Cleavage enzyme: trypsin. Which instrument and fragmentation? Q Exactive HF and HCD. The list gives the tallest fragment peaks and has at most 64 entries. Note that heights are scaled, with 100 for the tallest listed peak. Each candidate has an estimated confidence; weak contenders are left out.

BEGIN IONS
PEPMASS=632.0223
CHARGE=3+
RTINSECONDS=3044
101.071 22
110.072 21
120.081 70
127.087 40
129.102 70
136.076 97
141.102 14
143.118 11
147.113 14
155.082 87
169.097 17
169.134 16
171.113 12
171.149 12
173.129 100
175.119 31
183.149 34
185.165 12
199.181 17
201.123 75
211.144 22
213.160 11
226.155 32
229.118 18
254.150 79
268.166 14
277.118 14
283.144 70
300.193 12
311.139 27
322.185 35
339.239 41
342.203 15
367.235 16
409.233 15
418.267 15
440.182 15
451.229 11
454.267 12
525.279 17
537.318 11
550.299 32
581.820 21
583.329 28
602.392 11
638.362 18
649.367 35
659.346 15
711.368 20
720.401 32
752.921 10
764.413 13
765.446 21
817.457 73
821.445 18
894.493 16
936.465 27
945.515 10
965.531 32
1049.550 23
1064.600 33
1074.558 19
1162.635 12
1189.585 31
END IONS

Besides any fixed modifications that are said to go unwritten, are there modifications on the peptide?
Yes, modified as follows: deamidation on N8.

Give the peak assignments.
175.119	y1
322.185	y2
451.229	y3
550.299	y4
649.367	y5
720.401	y6
817.457	y7
409.233	y7^2
945.515	y8
1074.558	y9
1189.585	y10
659.346	y11^2
764.413	y13^2
155.082	b2
254.150	b3
367.235	b4
127.087	a2
226.155	a3
339.239	a4
268.166	internal PAV
454.267	internal PIKN[+0.9840]
711.368	internal PIKN[+0.9840]EQ
101.071	imm. Q
120.081	imm. F

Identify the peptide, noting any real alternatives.
GPVLPIKN[+0.9840]EQPAVVEFR, very strong, 98%

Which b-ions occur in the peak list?
b2, b3 and b4.

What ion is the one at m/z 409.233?
It is y7^2 at m/z 409.233: the last 7 residues (PAVVEFR), charge 2+.

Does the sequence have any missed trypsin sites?
1 missed: after K7.

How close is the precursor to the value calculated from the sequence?
Error +4.8 ppm vs. calculated m/z 632.0193.